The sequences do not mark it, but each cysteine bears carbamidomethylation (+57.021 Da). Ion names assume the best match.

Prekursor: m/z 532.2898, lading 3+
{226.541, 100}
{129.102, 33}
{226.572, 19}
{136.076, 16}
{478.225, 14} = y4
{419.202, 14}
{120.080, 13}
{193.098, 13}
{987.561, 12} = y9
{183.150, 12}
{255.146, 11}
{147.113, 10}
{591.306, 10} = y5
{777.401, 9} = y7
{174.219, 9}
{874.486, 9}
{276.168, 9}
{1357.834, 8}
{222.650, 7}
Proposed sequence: QLQTHPLSVLSESR
Est. probability: 90%
Molecular formula: C68H115N21O23
Bond coverage: 4 of 13
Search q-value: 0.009
Order taken from the database: Q1-H5, P6-L7, S8-V9, S11-R14

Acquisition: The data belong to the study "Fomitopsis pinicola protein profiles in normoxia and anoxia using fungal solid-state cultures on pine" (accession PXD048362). The sample material stems from Fomitopsis pinicola. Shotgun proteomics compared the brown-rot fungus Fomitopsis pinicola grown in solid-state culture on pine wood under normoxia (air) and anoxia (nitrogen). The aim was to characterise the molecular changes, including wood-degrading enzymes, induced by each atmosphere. Proteins were cut into peptides with trypsin. The mass spectrometer used for acquisition was Orbitrap Exploris 480.